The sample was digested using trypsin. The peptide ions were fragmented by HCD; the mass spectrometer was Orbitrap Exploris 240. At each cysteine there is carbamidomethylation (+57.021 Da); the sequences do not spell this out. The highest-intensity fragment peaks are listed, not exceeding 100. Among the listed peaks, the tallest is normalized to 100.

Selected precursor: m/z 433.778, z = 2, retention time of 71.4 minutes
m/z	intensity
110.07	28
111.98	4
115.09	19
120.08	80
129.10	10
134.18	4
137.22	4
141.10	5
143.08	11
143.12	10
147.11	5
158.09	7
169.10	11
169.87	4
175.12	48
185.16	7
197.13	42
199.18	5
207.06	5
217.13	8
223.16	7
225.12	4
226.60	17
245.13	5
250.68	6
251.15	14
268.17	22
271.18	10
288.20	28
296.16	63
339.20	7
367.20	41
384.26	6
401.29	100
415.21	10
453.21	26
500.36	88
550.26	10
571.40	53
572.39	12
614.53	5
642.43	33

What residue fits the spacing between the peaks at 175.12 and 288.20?
The gap equals 113.08 and corresponds to leucine or isoleucine (L/I), which has a residue mass of 113.08.

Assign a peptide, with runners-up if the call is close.
- (pyro)-QLAAVLLR, 99%

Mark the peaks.
115.09  AA-CO internal
143.08  AA internal
158.09  y1-NH3
175.12  y1
197.13  a2
225.12  b2
250.68  y4(2+)
268.17  a3
271.18  y2-NH3
288.20  y2
296.16  b3
339.20  a4
367.20  b4
384.26  y3-NH3
401.29  y3
500.36  y4
571.40  y5
642.43  y6

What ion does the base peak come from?
For m/z 401.29, the assignment is y3: the last 3 residues (LLR), charge 1+.